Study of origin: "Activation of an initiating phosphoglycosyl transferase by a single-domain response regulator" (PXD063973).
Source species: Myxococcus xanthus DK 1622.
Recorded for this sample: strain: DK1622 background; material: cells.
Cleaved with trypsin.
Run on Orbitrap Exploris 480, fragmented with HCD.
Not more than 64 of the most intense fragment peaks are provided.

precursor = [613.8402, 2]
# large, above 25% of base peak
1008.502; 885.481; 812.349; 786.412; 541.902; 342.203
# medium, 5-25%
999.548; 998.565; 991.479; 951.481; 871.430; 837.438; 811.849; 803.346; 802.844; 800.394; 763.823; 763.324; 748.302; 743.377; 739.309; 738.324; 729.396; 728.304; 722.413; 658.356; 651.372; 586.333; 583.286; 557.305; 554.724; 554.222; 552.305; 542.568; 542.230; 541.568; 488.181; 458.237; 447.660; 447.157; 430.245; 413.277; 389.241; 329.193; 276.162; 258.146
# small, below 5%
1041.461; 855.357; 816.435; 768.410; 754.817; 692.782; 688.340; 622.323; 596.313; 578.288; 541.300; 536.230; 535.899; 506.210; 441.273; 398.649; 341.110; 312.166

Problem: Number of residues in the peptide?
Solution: 12 residues.

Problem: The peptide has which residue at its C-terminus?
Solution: Arginine, i.e. R.

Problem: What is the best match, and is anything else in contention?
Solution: VELVGATVEPGR, 0.99

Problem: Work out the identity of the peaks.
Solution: 329.193 -> y3+, 458.237 -> y4+, 557.305 -> y5+, 658.356 -> y6+, 729.396 -> y7+, 786.412 -> y8+, 885.481 -> y9+, 998.565 -> y10+, 342.203 -> b3+, 441.273 -> b4+, 312.166 -> y3-NH3+, 413.277 -> a4+